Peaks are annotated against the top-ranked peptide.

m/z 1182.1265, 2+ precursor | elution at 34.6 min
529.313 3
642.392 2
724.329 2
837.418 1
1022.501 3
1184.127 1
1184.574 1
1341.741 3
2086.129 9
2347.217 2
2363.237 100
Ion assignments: 529.313 is y5+, 642.392 is y6+ +L, 1341.741 is y13+, 2086.129 is y20+, 724.329 is b6+, 837.418 is b7+ +L, 1022.501 is b9+ +NA, 2363.237 is precursor+
Shortlist:
- NYPSYVLNAPATEVTTLPSGLR (0.90)
Modified residues: none
Monoisotopic mass: 2362.2169 Da
Precursor mass error: +9.1 ppm
Backbone bonds with an ion: 6 of 21
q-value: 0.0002
Termini: one end was not made by the enzyme

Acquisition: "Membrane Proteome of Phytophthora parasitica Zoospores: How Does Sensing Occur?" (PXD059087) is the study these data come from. Taxonomy: Phytophthora nicotianae. The sample: material: zoospore flagella membrane fraction; time: zoospore stage; medium: V8 liquid medium, then 2% water agar for 7 days, zoospores released in water; extract: membrane-enriched (Mem-PER), SDS-PAGE gel band in-gel tryptic digest. Protease for the digest: trypsin. The instrument used was timsTOF Pro.